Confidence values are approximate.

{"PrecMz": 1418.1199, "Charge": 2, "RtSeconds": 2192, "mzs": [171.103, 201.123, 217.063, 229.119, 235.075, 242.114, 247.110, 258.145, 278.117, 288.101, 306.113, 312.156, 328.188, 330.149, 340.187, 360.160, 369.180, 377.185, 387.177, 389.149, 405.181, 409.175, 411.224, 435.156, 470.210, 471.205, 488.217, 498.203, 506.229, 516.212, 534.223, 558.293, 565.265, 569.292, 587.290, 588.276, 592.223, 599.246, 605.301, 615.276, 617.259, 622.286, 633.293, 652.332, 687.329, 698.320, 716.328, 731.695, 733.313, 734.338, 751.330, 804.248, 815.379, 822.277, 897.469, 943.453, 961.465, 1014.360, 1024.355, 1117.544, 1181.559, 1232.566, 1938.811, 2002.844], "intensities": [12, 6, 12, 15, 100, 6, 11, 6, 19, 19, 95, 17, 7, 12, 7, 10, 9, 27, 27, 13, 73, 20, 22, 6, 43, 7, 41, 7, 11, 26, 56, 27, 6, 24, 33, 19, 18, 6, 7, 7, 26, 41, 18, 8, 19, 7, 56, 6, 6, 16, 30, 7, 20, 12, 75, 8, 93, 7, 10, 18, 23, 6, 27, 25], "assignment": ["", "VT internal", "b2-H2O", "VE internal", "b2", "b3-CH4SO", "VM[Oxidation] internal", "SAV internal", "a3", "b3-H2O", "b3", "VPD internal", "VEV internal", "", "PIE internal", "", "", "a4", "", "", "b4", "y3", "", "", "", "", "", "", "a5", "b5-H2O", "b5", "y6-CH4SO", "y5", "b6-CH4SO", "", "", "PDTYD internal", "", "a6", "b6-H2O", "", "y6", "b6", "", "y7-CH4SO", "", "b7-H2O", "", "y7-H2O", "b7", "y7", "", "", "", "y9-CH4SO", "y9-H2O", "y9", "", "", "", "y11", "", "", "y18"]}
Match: M[Oxidation]SAVEVTVPDTYDDDGYPIEGGVM[Oxidation]DK
ID confidence: confident
Theoretical neutral mass: 2834.2150 Da; Precursor error: +3.6 ppm; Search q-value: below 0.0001; Residues whose order the peaks leave open: M1-S2, P9-D15, G16-Y17, P18-I19, G22-V23, M24-K26

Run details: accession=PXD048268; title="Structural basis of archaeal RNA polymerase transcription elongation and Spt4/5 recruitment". Organism: Pyrococcus furiosus. Sample conditions: material: His-tag affinity eluate from cell lysate; genotype: His-tagged rpoD (RNA polymerase subunit D); treatment: pulldown bait: His-tagged RNA polymerase; time: 12 hours growth; medium: half-strength SME with yeast extract, peptone, pyruvate; setting: 95 °C, anaerobic. The digestion used trypsin. Measurements were performed with Q Exactive HF as the instrument.